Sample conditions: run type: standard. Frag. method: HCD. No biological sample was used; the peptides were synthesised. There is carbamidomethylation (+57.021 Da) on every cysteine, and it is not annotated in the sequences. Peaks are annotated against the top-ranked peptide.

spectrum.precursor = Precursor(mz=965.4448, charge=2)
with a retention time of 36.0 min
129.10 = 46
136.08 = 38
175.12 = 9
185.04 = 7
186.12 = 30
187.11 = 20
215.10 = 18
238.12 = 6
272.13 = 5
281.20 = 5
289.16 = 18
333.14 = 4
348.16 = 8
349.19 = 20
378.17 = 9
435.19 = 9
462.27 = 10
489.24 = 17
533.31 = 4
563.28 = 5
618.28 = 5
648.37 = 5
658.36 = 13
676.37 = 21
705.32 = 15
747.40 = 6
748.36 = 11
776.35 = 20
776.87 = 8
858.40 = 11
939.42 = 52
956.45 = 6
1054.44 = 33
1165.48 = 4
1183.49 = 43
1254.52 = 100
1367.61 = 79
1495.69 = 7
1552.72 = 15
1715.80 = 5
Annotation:
immonium Y	136.08
y1	175.12
int. GK	186.12
a2	187.11
b2	215.10
y2-NH3	272.13
y2	289.16
int. YGK	349.19
b3	378.17
b4	435.19
int. YGKL	462.27
y4	489.24
b5	563.28
y5	618.28
a6	648.37
b6-H2O	658.36
b6	676.37
y6	705.32
b7	747.40
y13++	748.36
y7	776.35
y14++	776.87
y15++	858.40
y8	939.42
y9	1054.44
y10-H2O	1165.48
y10	1183.49
y11	1254.52
y12	1367.61
y14	1552.72
y15	1715.80
Interpretation: DVYGKLAEDYASEAENR [confident, 99%]
Mods: none; Precursor mass error: -0.1 ppm; Intensity explained: 87%; Bonds covered: 14 of 16; Residues whose order the peaks leave open: D1-V2, A14-E15